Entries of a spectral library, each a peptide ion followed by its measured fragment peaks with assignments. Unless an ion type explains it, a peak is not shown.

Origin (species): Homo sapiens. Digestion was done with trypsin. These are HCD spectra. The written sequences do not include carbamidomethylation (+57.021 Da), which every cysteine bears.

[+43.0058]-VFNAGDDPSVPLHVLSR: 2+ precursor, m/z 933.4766
262.116[17][int FN] 262.148[7][y2] 290.149[10][b2] 333.155[6][int FNA] 359.117[5][int AGDD] 375.234[16][y3]
404.192[18][b3] 474.303[11][y4] 475.229[18][b4] 552.829[22][y10++] 610.341[6][y11++] 611.362[10][y5]
696.371[5][y13++] 731.885[8][y14++] 788.907[9][y15++] 821.497[100][y7] 853.931[5][y16-NH3++] 862.439[19][y16++]
924.968[15][prec-NH3++] 1007.605[5][y9] 1104.651[91][y10] 1219.677[17][y11] 1334.702[8][y12] 1391.727[32][y13]
1462.760[10][y14] 1576.812[5][y15]
Posterior probability: 99%

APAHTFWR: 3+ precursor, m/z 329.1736
110.072[66][imm H] 120.082[19][imm F] 141.103[27][a2] 159.092[8][imm W] 169.098[11][b2] 175.120[27][y1]
181.110[9][int AH-CO] 209.104[38][int AH] 239.115[7][int HT] 254.638[12][y3++] 305.494[28][y7+++] 306.159[22][int PAH]
344.172[10][y2-NH3] 361.200[59][y2] 364.687[58][y5-H2O++] 373.692[52][y5++] 400.206[45][y6-H2O++] 409.211[21][y6++]
448.732[14][y7-H2O++] 457.738[26][y7++] 508.269[53][y3] 591.307[14][y4-H2O] 609.318[100][y4] 728.367[9][y5-H2O]
746.377[32][y5] 817.414[19][y6]
Posterior probability: 99%

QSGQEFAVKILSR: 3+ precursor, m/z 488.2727
101.071[12][a1] 120.081[27][imm F] 175.118[27][y1] 186.087[16][int GQ] 199.071[17][b2-NH3] 262.151[13][y2]
273.120[12][b3] 308.711[16][y5++] 375.236[33][y3] 393.764[23][y7++] 467.299[29][y8++] 482.268[94][prec-H2O+++]
482.603[100][prec-NH3+++] 512.211[14][b5-H2O] 522.814[18][y9-H2O++] 531.820[32][y9++] 587.337[24][y10-NH3++] 615.845[19][y11-NH3++]
624.361[27][y11++] 667.874[14][y12++] 715.487[15][y6] 730.314[15][b7-H2O]
Posterior probability: 99%